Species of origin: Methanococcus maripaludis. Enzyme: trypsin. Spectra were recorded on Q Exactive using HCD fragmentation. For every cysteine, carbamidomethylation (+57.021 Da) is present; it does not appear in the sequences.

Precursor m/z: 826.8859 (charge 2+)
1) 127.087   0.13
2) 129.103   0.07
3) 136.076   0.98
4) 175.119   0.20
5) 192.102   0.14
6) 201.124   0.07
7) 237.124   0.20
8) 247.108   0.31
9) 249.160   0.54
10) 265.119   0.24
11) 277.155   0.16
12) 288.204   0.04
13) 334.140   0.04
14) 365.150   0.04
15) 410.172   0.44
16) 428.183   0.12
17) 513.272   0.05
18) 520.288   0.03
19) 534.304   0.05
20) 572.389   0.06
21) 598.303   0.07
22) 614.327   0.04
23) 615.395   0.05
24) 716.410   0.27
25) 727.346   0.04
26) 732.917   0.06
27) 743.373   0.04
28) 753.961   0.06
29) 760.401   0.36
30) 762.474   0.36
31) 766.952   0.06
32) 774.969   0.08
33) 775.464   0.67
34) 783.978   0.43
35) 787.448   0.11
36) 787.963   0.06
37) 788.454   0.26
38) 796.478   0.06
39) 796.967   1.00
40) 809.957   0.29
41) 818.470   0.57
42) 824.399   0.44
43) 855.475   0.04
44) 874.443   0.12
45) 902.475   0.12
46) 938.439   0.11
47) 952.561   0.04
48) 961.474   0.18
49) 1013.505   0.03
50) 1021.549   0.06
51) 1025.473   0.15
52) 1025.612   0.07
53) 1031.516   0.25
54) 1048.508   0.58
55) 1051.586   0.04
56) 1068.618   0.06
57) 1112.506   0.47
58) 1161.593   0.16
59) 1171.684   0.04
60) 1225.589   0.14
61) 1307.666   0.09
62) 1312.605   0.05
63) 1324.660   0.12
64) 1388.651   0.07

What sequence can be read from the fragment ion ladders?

At charge 2+, a precursor m/z of 826.8859 gives a neutral mass of 1651.757 Da.

We read the y series from the C-terminus, starting from water plus a proton (19.018):
y1 175.119: +156.101 = R
y2 288.204: +113.085 = L/I
y4 598.303: +310.099 = maybe M(+15.99) + Y; order not shown
y5 727.346: +129.043 = E
y6 824.399: +97.053 = P
y7 938.439: +114.040 = N
y8 1025.473: +87.034 = S
y9 1112.506: +87.033 = S
y10 1225.589: +113.083 = L/I
y11 1388.651: +163.062 = Y
Last y -> MH+ (whole peptide): 264.11 = maybe T + Y; order not shown

Reading from the N-terminal end, the b series starts at a proton (1.007):
b2 265.119: +264.112 = maybe T + Y; order not shown
b3 428.183: +163.064 = Y

Putting the steps together: (264.112 Da)YLSSNPE(310.099 Da)LR. This is not a full sequence. L stands for leucine or isoleucine, which have the same mass.

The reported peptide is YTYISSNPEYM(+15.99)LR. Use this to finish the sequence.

The gap of 264.112 is YT, calculated 264.111.
The gap of 310.099 is YM(+15.99), calculated 310.099.
The peptide's calculated mass is 1651.755 Da.

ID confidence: 0.99
Identified fragments: Y immonium (136.076); y1 (175.119); a2 (237.124); b2-H2O (247.108); b2 (265.119); y2 (288.204); b3-H2O (410.172); b3 (428.183); y4-CH4SO (534.304); y4 (598.303); y5 (727.346); y6-CH4SO (760.401); y6 (824.399); y7-CH4SO (874.443); y7 (938.439); y8-CH4SO (961.474); y8 (1025.473); y9-CH4SO (1048.508); y9 (1112.506); y10-CH4SO (1161.593); y10 (1225.589); y11-CH4SO (1324.660); y11 (1388.651)